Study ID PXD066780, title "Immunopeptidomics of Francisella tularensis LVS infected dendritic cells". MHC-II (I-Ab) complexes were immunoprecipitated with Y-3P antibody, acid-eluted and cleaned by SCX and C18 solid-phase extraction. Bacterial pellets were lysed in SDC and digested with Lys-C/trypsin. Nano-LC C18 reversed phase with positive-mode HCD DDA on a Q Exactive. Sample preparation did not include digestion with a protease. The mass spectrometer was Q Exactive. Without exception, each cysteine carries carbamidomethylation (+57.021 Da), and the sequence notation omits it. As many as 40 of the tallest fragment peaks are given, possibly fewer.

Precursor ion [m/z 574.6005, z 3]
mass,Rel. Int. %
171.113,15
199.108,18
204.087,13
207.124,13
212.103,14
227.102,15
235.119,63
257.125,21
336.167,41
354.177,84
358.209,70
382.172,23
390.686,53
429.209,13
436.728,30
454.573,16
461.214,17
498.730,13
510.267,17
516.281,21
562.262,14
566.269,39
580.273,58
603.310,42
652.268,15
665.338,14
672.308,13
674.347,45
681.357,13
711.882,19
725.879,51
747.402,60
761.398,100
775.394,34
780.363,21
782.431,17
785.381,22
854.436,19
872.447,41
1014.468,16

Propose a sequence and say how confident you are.
KGQDHVDFSQPEPHT
Chance of being right: 99%

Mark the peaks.
354.177 y3, 580.273 y5, 390.686 b7^2, 336.167 y3-H2O, 566.269 b5, 382.172 b7-NH3^2, 780.363 b7, 257.125 y2, 461.214 PEPH internal, 1014.468 b9, 562.262 y5-H2O, 665.338 b6, 429.209 b4, 498.730 b9-H2O^2

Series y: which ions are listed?
y2, y3 and y5.

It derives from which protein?
Semaphorin-7A (Sema7a, Q9QUR8, Mus musculus), residues 59 to 73.

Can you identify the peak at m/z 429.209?
m/z 429.209 = b4; the first 4 residues (KGQD), charge 1+.

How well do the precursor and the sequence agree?
m/z calculated: 574.6008. Resulting error: -0.5 ppm.